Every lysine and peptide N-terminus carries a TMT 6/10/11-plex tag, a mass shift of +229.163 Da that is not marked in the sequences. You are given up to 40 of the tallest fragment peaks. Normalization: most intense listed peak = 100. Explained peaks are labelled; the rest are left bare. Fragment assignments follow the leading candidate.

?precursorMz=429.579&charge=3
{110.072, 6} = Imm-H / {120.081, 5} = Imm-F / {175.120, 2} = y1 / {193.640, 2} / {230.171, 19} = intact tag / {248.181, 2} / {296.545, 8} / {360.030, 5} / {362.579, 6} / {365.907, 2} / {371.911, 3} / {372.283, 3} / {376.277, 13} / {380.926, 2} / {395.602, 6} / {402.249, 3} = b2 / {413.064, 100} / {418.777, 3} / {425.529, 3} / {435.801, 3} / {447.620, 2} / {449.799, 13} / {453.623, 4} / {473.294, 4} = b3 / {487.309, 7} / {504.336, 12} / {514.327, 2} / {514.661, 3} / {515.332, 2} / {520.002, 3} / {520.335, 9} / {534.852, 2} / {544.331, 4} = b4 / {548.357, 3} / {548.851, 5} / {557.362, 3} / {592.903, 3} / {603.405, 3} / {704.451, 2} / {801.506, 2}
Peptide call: ATAAFGHVQR
Confidence in the match: about even
Precursor neutral mass: 1285.715 Da

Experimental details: Species: Homo sapiens. Sample conditions: strain: SK-MEL-28; material: cultured cells; extract: MHC class I immunoprecipitated peptides. Proteins were cut into peptides with trypsin. Fragment spectra were generated by HCD and measured on Q Exactive HF.